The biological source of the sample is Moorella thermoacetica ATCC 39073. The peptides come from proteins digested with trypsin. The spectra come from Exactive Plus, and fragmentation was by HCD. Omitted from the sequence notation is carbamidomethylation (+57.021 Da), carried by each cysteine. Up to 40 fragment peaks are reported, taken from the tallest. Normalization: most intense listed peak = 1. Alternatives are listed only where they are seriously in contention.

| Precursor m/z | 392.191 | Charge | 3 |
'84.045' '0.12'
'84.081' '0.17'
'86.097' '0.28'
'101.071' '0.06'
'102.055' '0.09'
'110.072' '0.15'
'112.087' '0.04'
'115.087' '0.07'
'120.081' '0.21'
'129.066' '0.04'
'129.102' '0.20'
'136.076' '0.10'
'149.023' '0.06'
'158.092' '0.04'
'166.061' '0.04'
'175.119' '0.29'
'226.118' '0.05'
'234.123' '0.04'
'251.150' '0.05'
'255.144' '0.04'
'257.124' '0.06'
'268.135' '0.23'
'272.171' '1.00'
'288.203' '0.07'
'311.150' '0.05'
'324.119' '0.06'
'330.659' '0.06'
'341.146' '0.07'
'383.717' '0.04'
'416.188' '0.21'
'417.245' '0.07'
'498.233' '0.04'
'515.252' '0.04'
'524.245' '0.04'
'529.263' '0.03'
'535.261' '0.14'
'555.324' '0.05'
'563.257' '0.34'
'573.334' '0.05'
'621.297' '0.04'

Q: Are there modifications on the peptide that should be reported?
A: No, none.

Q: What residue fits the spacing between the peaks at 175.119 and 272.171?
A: The residue mass of proline (P) is 97.053, which matches the gap of 97.052.

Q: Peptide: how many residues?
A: 10 amino acid residues.

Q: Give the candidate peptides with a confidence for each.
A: SGRDFPQDPR, near certain

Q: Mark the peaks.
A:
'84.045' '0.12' Imm-Q-NH3
'84.081' '0.17' ?
'86.097' '0.28' ?
'101.071' '0.06' Imm-Q
'102.055' '0.09' ?
'110.072' '0.15' ?
'112.087' '0.04' Imm-R-NH3
'115.087' '0.07' ?
'120.081' '0.21' Imm-F
'129.066' '0.04' ?
'129.102' '0.20' ?
'136.076' '0.10' ?
'149.023' '0.06' ?
'158.092' '0.04' y1-NH3
'166.061' '0.04' ?
'175.119' '0.29' y1
'226.118' '0.05' internal-PQ
'234.123' '0.04' ?
'251.150' '0.05' ?
'255.144' '0.04' y2-NH3
'257.124' '0.06' ?
'268.135' '0.23' ?
'272.171' '1.00' y2
'288.203' '0.07' ?
'311.150' '0.05' ?
'324.119' '0.06' ?
'330.659' '0.06' b6++
'341.146' '0.07' internal-PQD
'383.717' '0.04' ?
'416.188' '0.21' b4
'417.245' '0.07' ?
'498.233' '0.04' y4-NH3
'515.252' '0.04' y4
'524.245' '0.04' ?
'529.263' '0.03' ?
'535.261' '0.14' y9-H2O++
'555.324' '0.05' ?
'563.257' '0.34' b5
'573.334' '0.05' ?
'621.297' '0.04' ?

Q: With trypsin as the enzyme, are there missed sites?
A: 1 missed: after R3.

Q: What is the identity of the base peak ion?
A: Assignment for m/z 272.171: y2, i.e. the last 2 residues (PR), charge 1+.

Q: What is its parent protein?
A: Pyruvate, phosphate dikinase (Moth_0607, Q2RKV2), residues 193 to 202; the same sequence is also encoded elsewhere (other genes: 1).

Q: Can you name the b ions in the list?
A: b4, b5 and b6.